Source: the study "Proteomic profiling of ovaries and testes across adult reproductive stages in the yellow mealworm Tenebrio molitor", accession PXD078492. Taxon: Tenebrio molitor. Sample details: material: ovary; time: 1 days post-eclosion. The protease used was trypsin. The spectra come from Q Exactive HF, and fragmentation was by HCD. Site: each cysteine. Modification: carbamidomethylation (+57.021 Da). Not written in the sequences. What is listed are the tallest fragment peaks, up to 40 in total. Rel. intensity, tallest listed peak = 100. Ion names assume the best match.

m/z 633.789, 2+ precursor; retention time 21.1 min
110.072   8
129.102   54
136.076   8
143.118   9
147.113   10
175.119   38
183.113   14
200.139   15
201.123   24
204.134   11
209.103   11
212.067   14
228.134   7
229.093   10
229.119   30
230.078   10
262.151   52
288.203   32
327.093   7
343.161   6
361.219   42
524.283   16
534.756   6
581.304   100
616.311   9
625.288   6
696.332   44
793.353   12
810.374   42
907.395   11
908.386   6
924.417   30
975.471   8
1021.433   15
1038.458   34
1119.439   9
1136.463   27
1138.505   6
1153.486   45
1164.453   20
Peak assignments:
ion	m/z
y1 +R	175.12
y2 +S	262.15
y3 +V	361.22
y4 +Y	524.28
y5 +G	581.30
y6 +D	696.33
y7 +N	810.37
y8 +N	924.42
y9 +N	1038.46
y10 +D	1153.49
b2 +ID	229.12
b3 +N	343.16
y7-NH3	793.35
y8-NH3	907.40
y9-NH3	1021.43
y10-NH3	1136.46
a2	201.12
int. NN	229.09
int. DN	230.08
immonium Y	136.08
Best match: IDNNNDGYVSR
Probability correct: 99%
Modifications: none | Formula: C51H79N17O21 | Intensity explained: 69% | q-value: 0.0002 | Organism: Tenebrio molitor